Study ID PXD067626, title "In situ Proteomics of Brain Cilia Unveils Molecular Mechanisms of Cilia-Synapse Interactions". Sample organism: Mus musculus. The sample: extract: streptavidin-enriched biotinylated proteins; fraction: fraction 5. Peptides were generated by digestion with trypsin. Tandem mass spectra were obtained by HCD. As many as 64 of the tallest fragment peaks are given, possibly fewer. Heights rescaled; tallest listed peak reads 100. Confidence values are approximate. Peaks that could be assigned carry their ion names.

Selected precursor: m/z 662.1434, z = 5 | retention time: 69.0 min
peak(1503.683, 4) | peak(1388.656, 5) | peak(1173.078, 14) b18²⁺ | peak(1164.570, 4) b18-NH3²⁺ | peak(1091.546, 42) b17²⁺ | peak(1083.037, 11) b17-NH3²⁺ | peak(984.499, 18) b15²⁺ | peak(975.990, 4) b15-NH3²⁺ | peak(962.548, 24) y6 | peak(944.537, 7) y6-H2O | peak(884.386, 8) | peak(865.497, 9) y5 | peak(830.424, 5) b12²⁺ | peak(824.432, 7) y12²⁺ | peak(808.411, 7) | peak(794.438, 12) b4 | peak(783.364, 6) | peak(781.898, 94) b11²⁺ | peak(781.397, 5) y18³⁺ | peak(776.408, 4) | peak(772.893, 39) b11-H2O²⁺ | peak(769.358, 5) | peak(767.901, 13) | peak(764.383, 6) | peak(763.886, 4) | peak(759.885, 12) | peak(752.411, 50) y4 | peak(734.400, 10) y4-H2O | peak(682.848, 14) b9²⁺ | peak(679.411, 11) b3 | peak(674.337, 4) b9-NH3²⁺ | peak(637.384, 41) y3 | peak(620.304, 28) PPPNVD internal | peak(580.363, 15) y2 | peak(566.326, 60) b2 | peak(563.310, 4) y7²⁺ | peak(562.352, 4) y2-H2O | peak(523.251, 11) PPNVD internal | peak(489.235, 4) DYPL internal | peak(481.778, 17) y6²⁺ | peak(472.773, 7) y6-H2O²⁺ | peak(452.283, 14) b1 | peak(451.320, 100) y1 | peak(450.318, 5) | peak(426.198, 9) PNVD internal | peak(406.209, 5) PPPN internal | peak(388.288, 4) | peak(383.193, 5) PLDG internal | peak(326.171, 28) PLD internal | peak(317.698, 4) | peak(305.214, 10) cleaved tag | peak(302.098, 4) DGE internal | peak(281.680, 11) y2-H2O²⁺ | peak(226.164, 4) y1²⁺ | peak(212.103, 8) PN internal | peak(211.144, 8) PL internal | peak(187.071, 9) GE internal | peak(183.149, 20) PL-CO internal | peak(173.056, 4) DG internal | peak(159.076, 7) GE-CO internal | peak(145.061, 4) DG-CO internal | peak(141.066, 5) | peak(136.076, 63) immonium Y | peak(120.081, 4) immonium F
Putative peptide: [+304.2071]-FNIDGNNERPTPPPNVDYPLDGEK[+304.2071]
Conf.: very strong, 99%
Other contenders: none found
PTMs: a TMTpro tag on the N-terminus and a TMTpro tag on K24 | Formula: C134[13C]14H226N34[15N]4O47 | Calculated monoisotopic mass: 3305.6814 Da | Share of listed intensity explained: 91% | Neutral mass: 3305.681 Da